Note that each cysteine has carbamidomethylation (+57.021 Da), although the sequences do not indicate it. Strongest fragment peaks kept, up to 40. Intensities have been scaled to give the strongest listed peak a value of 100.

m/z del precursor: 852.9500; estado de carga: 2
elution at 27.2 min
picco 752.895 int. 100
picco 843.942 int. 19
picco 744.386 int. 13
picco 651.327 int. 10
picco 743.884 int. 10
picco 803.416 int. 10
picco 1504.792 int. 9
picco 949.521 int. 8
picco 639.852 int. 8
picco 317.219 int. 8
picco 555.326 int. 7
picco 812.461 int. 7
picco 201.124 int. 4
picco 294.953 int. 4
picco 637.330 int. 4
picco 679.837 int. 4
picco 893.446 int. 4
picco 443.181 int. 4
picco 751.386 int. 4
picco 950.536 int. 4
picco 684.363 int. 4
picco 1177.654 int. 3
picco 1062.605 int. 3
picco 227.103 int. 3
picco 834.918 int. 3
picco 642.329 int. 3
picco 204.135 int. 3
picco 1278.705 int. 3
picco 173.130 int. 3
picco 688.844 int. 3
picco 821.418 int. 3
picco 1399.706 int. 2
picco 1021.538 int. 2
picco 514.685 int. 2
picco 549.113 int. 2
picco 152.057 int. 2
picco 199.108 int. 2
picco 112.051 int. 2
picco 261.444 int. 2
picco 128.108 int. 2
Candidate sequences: {"VTPETDLHKETHLGK": 0.99}
Calculated monoisotopic mass: 1703.8842 Da
Bond coverage: 11 of 14
Protein match: Zinc finger protein 550 (ZNF550, Q7Z398)
Position in protein: 140-154
Neutral mass: 1703.885 Da
Stretches of unproven order: P3-E4, T11-H12, G14-K15
Fragment ions: a2 (173.130) | int TP (199.108) | b2 (201.124) | y2 (204.135) | int PE (227.103) | y3 (317.219) | int PETD (443.181) | y5 (555.326) | y11++ (639.852) | y6 (684.363) | y13-H2O++ (743.884) | y13-NH3++ (744.386) | b13++ (751.386) | y13++ (752.895) | y14++ (803.416) | y7 (812.461) | p-H2O++ (843.942) | b8 (893.446) | y8 (949.521) | b9 (1021.538) | y9 (1062.605) | y10 (1177.654) | y11 (1278.705) | y13 (1504.792)

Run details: This sample is of Homo sapiens origin. Peptides were generated by digestion with trypsin. Fragmentation used: HCD.